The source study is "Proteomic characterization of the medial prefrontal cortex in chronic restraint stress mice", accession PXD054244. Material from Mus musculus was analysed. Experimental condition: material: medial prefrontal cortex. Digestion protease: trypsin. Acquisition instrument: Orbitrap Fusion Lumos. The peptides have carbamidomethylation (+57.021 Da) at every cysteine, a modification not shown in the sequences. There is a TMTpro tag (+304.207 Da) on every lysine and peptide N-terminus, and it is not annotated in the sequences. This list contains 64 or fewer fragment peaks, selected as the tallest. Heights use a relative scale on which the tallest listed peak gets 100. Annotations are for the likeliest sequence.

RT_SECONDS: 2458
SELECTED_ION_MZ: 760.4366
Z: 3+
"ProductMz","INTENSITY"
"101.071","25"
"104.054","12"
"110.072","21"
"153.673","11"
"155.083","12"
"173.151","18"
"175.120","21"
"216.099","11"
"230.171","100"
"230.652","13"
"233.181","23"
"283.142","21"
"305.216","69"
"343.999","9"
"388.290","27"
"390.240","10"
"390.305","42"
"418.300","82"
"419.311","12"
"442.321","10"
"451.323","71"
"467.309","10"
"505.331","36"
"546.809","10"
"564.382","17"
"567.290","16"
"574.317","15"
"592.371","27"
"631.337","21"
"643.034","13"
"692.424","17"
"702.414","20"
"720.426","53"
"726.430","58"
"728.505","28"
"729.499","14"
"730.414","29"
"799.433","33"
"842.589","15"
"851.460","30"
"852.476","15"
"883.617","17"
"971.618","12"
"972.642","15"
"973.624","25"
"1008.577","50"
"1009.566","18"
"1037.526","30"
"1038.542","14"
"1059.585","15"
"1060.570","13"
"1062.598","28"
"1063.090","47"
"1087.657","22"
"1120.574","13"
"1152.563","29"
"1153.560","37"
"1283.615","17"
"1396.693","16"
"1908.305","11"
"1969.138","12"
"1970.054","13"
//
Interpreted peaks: y1 +K = 451.323 | y2 +K = 883.617 | y2^2 = 442.321 | y4^2 +ML = 564.382 | b1 +L = 418.300 | b2 +S = 505.331 | b3 +S = 592.371 | b4 +Q = 720.426 | b5 +M = 851.460 | b7 +AD = 1037.526 | b8 +D = 1152.563 | b9 +M = 1283.615 | b10 +L = 1396.693 | b4-H2O = 702.414 | a1 = 390.305 | imm(Q) = 101.071 | imm(M) = 104.054 | tag ion = 305.216 | b8+i = 1153.560
Match: LSSQMADDMLKK, probability 99%
Formula: C80[13C]21H174N18[15N]6O29S2
Calculated monoisotopic mass: 2278.2847 Da
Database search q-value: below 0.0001
Neutral mass: 2278.288 Da